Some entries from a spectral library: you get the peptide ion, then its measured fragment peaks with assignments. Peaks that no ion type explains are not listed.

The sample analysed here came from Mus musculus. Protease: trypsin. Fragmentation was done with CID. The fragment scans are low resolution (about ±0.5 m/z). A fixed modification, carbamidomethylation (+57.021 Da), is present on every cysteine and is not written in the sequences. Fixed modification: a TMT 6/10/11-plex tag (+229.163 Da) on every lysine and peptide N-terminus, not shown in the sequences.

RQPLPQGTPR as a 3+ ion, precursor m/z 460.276
* add_peak(175.1, 7) "y1"
* add_peak(257.7, 14) "b2²⁺"
* add_peak(272.2, 7) "y2"
* add_peak(328.3, 33) "y6²⁺"
* add_peak(362.9, 54) "b4²⁺"
* add_peak(386.3, 11) "b1"
* add_peak(430.0, 22) "y4"
* add_peak(454.4, 100) "precursor-H2O³⁺"
* add_peak(475.4, 13) "b6²⁺"
* add_peak(497.2, 45) "y9²⁺"
* add_peak(545.4, 12) "b8-H2O²⁺"
* add_peak(554.4, 59) "b8²⁺"
* add_peak(558.2, 10) "y5"
* add_peak(602.6, 27) "b9²⁺"
* add_peak(611.4, 97) "b3"
* add_peak(655.2, 95) "y6"
* add_peak(656.2, 20) "y6+i"
* add_peak(707.3, 11) "b4-NH3"
* add_peak(724.3, 7) "b4"
* add_peak(865.4, 8) "y8"
Reliability: confident

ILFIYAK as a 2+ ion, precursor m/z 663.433
* add_peak(315.3, 22) "a1"
* add_peak(343.2, 56) "b1"
* add_peak(376.2, 30) "y1"
* add_peak(447.3, 41) "y2"
* add_peak(456.3, 66) "b2"
* add_peak(603.3, 70) "b3"
* add_peak(604.2, 8) "b3+i"
* add_peak(610.3, 96) "y3"
* add_peak(654.3, 35) "precursor-H2O²⁺"
* add_peak(716.4, 68) "b4"
* add_peak(723.3, 52) "y4"
* add_peak(870.5, 90) "y5"
* add_peak(879.4, 30) "b5"
* add_peak(950.4, 13) "b6"
* add_peak(983.3, 100) "y6"
* add_peak(984.3, 16) "y6+i"
Reliability: confident

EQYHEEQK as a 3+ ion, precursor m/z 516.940
* add_peak(376.3, 25) "y1"
* add_peak(377.4, 5) "y1+i"
* add_peak(394.4, 47) "b4²⁺"
* add_peak(450.3, 13) "y5²⁺"
* add_peak(459.0, 85) "b5²⁺"
* add_peak(487.3, 17) "b2 or y2-NH3"
* add_peak(504.3, 30) "y2"
* add_peak(505.3, 9) "y2+i"
* add_peak(511.2, 100) "precursor-H2O³⁺"
* add_peak(523.5, 31) "b6²⁺"
* add_peak(531.8, 5) "y6²⁺"
* add_peak(587.4, 28) "b7²⁺"
* add_peak(633.3, 40) "y3"
* add_peak(634.3, 13) "y3+i"
* add_peak(650.3, 22) "b3"
* add_peak(651.3, 9) "b3+i"
* add_peak(762.3, 24) "y4"
* add_peak(787.3, 16) "b4"
* add_peak(788.4, 8) "b4+i"
Reliability: confident

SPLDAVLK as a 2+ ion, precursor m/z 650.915
* add_peak(489.1, 2) "y2"
* add_peak(624.4, 100) "b4-H2O"
* add_peak(659.3, 4) "y4"
* add_peak(984.3, 2) "y7"
Reliability: probable

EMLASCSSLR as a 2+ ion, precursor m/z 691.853
* add_peak(331.2, 15) "a1"
* add_peak(358.1, 9) "y3-NH3"
* add_peak(359.2, 42) "b1"
* add_peak(375.1, 6) "y3"
* add_peak(462.2, 13) "y4 or a2"
* add_peak(490.2, 36) "b2"
* add_peak(575.3, 6) "a3"
* add_peak(603.2, 51) "b3"
* add_peak(622.1, 9) "y5"
* add_peak(646.3, 28) "a4"
* add_peak(674.1, 57) "b4"
* add_peak(675.0, 8) "b4+i"
* add_peak(682.9, 100) "precursor-H2O²⁺"
* add_peak(709.2, 25) "y6"
* add_peak(761.3, 27) "b5"
* add_peak(762.4, 3) "b5+i"
* add_peak(780.3, 49) "y7"
* add_peak(893.3, 44) "y8"
* add_peak(894.3, 4) "y8+i"
* add_peak(903.3, 5) "b6-H2O"
* add_peak(921.3, 16) "b6"
* add_peak(1008.3, 15) "b7"
* add_peak(1024.5, 74) "y9"
* add_peak(1077.3, 20) "b8-H2O"
* add_peak(1078.3, 4) "b8-H2O+i"
* add_peak(1095.5, 25) "b8"
* add_peak(1180.4, 3) "a9"
* add_peak(1190.5, 11) "b9-H2O"
* add_peak(1208.5, 17) "b9"
* add_peak(1209.3, 5) "b9+i"
Reliability: confident

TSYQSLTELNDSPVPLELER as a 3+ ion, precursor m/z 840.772
* add_peak(417.1, 14) "y3"
* add_peak(476.9, 8) "y8²⁺"
* add_peak(520.4, 6) "y9²⁺"
* add_peak(546.1, 13) "y4"
* add_peak(570.2, 9) "b8²⁺"
* add_peak(709.1, 11) "b4"
* add_peak(732.4, 4) "b11-H2O²⁺"
* add_peak(741.2, 9) "b11²⁺"
* add_peak(756.2, 99) "y6"
* add_peak(757.1, 35) "y6+i"
* add_peak(785.0, 100) "b12²⁺"
* add_peak(806.6, 7) "y14²⁺"
* add_peak(824.2, 6) "b13-H2O²⁺"
* add_peak(874.0, 12) "b14-H2O²⁺"
* add_peak(883.3, 52) "b14²⁺"
* add_peak(909.1, 20) "b6"
* add_peak(910.3, 11) "b6+i"
* add_peak(952.2, 30) "y8"
* add_peak(987.9, 4) "b16²⁺"
* add_peak(1010.5, 6) "b7"
* add_peak(1039.3, 9) "y9"
* add_peak(1109.2, 11) "b18²⁺"
* add_peak(1139.3, 9) "b8"
* add_peak(1140.3, 7) "b8+i"
* add_peak(1154.3, 6) "y10"
* add_peak(1164.6, 5) "b19-H2O²⁺"
* add_peak(1173.6, 16) "b19²⁺"
* add_peak(1252.6, 7) "b9"
* add_peak(1268.3, 5) "y11"
* add_peak(1568.4, 7) "b12"
* add_peak(1569.4, 7) "b12+i"
* add_peak(1764.6, 5) "b14"
* add_peak(1765.5, 5) "b14+i"
Reliability: confident